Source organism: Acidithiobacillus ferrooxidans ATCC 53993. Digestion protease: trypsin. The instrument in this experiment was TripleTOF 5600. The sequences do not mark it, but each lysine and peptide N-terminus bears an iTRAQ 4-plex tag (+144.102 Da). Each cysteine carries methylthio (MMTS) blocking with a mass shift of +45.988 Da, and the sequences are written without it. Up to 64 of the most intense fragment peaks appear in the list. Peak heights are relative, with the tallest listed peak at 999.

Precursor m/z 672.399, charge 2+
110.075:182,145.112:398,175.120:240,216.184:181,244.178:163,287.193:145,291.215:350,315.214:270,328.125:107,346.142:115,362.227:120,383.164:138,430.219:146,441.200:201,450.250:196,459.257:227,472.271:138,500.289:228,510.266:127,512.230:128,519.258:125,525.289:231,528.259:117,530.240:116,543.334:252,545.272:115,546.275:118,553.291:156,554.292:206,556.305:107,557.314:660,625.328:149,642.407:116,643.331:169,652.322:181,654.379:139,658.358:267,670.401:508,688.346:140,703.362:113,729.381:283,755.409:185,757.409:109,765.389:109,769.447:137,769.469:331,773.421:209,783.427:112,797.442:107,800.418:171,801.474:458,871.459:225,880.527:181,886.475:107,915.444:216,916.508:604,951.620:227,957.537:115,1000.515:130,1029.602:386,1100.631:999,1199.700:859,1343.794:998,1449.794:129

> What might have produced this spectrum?
VALDETLALVR (99%)

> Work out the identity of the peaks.
mz,ion
175.120,y1
216.184,a1
244.178,b1
315.214,b2
450.250,y8-NH3++
543.334,b4
755.409,b6-H2O
773.421,b6
801.474,y7
916.508,y8
957.537,b8
1029.602,y9
1100.631,y10
1343.794,precursor

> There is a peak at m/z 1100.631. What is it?
The ion observed at m/z 1100.631 is y10. It represents the last 10 residues (ALDETLALVR), charge 1+.

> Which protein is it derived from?
Tetratricopeptide repeat protein (DN052_04110, A0A2W1K6C2), residues 310 to 320.